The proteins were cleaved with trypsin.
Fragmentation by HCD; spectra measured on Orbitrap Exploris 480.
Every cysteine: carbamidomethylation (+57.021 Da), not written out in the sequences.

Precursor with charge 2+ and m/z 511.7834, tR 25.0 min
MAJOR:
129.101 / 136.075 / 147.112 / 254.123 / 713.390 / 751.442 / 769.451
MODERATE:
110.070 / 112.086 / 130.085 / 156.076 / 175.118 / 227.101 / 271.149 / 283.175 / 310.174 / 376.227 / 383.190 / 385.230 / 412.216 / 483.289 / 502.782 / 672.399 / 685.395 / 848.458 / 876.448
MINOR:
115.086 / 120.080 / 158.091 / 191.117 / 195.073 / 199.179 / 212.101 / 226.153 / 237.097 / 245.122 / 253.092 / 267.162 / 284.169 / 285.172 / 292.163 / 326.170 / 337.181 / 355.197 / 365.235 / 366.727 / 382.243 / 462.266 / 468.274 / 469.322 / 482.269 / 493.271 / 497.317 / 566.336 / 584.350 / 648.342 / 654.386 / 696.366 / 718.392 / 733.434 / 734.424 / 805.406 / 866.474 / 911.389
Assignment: RINLSEYK (98%)
Elemental formula: C45H75N13O14
Theoretical neutral mass: 1021.5556 Da
Precursor error: -3.3 ppm
Bonds covered: 4 of 7
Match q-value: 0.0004
Order not fixed by the main ion series: R1-L4
What each peak is: imm. R-NH3 = 112.09; y1-H2O = 129.10; y1-NH3 = 130.09; imm. Y = 136.08; y1 = 147.11; y2-H2O = 292.16; y2 = 310.17; a4 = 469.32; b4 = 497.32; precursor-H2O^2+ = 502.78; b5-H2O = 566.34; b5 = 584.35; a6 = 685.40; b6-NH3 = 696.37; b6 = 713.39; a7 = 848.46; b7 = 876.45